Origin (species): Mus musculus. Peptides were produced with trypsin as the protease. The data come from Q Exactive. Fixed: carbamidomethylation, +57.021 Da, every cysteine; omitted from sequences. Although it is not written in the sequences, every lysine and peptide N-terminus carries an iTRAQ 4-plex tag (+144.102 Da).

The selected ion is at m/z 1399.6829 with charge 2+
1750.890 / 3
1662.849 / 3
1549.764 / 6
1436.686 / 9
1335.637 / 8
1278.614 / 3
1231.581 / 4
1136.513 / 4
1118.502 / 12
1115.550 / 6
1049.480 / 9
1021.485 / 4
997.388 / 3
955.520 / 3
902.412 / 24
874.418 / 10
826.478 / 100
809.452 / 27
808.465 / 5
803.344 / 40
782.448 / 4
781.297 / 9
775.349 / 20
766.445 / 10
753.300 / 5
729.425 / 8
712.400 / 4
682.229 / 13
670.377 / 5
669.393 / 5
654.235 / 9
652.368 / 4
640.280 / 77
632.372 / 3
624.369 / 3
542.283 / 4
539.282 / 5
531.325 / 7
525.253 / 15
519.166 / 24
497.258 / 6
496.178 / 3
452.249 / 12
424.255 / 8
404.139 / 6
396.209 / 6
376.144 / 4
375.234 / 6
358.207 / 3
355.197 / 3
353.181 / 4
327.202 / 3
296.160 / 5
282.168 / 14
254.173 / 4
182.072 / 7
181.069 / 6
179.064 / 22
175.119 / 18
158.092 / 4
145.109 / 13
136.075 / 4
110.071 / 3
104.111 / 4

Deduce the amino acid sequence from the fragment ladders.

The precursor ion (m/z 1399.6829, charge 2+) has a neutral mass of 2797.351 Da.

y ladder, starting at 19.018 for water plus a proton, read from the C-terminus:
y1 175.119: +156.101 = R
y3 375.234: +200.115 = possibly L/I + S, or T + V (order not shown)
y(n) 531.325: +156.091 = possibly R, or G + V (order not shown)
y(n) 632.372: +101.047 = T
y(n) 729.425: +97.053 = P
y(n) 826.478: +97.053 = P
y(n) 955.520: +129.042 = E
y(n) 1115.550: +160.030 = C(+57.02)
y(n) 1278.614: +163.064 = Y
y(n) 1335.637: +57.023 = G
y(n) 1436.686: +101.049 = T
y(n) 1549.764: +113.078 = L/I
y(n) 1662.849: +113.085 = L/I
Spacing between the final y ion and MH+: 1135.51 = a gap (residues unknown)

Start at 1.007 (a proton) and follow the b series from the N-terminus:
b1 282.168: +281.161 = H with the terminal +144.10
b(n) 396.209: +114.041 = a mass that would fit N, or G + G
b(n) 525.253: +129.044 = E
b(n) 640.280: +115.027 = D
b(n) 803.344: +163.064 = Y
b(n) 902.412: +99.068 = V
b(n) 1049.480: +147.068 = F
b(n) 1136.513: +87.033 = S

What the steps support is H<gap 114.041>EDYVFSLLTGYCEPPT<gap 156.091><gap 200.115>R; they leave the rest open. L is written for L/I.

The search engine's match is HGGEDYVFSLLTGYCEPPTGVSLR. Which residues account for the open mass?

The gap of 114.041 is GG, calculated 114.043.
The gap of 156.091 is GV, calculated 156.090.
The gap of 200.115 is SL, calculated 200.116.
Its calculated mass is 2797.350 Da, and the precursor gives 2797.351.

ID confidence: 0.99
Peak annotations:
y1	175.119
y3	375.234
y5	531.325
y6	632.372
y7	729.425
y8	826.478
y9	955.520
y10	1115.550
y11	1278.614
y12	1335.637
y13	1436.686
y14	1549.764
y15	1662.849
b1	282.168
b3	396.209
b4	525.253
b5	640.280
b6	803.344
b7	902.412
b8	1049.480
b9	1136.513
y1-17	158.092
y3-17	358.207
y7-17	712.400
y8-18	808.465
y8-17	809.452
b9-18	1118.502
b10-18	1231.581
a1	254.173
a4	497.258
a6	775.349
a7	874.418
a8	1021.485
internal PPT	296.160
internal PPTG	353.181
internal PTGV	355.197
internal PPTGV	452.249
internal PPTGVS	539.282
imm(H)	110.071
imm(Y)	136.075
intact tag	145.109